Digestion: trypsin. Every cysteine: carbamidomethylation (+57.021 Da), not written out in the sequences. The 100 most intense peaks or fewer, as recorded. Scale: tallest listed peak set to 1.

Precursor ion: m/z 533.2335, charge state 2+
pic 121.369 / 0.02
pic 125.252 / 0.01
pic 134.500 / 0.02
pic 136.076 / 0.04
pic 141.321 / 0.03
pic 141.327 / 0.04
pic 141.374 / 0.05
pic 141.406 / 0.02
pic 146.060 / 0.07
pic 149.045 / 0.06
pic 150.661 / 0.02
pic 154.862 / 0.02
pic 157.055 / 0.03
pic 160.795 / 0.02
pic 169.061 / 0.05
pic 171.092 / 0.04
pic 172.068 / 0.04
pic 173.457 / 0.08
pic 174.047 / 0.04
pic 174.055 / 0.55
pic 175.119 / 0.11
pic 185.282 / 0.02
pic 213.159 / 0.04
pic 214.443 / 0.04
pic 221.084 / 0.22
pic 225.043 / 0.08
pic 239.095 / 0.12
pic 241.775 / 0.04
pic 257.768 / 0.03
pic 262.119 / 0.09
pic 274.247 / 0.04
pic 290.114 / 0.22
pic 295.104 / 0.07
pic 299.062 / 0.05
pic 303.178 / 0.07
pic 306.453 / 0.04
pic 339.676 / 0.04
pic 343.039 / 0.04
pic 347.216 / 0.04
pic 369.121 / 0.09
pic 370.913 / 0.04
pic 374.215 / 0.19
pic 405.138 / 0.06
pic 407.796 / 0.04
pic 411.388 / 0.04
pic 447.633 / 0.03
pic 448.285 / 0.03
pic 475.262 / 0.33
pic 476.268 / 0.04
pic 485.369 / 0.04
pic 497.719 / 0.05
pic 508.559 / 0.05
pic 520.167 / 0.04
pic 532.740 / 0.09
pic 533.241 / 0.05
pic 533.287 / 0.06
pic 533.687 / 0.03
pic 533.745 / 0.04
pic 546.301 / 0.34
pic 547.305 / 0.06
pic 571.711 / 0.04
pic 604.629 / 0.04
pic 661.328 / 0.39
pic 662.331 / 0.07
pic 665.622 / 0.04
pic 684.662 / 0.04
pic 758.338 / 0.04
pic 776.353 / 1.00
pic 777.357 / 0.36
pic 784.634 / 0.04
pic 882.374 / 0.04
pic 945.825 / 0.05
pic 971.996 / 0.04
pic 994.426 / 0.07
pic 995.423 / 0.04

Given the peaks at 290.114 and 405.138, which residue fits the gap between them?
Here the gap is 115.024, a match for aspartate (D) with its residue mass of 115.027.

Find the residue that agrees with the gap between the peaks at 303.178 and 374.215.
Gap: 71.037 | Match: alanine (A) | Residue mass: 71.037

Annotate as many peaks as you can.
175.119	y1
262.119	a2
290.114	b2
303.178	y2
374.215	y3
405.138	b3
475.262	y4
476.268	y4 13C
497.719	y8^2+
520.167	b4
546.301	y5
547.305	y5 13C
661.328	y6
662.331	y6 13C
758.338	y7-H2O
776.353	y7
777.357	y7 13C
994.426	y8
995.423	y8 13C

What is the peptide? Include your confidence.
{"AW[+31.9898]DDATAQR": "90%"}

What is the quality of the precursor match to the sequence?
The error is +0.1 ppm relative to the theoretical m/z of 533.2334.

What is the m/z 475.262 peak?
That peak, m/z 475.262, is y4: the last 4 residues (TAQR), charge 1+.

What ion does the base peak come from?
It is y7 at m/z 776.353: the last 7 residues (DDATAQR), charge 1+.

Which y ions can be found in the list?
y1, y2, y3, y4, y5, y6, y7 and y8.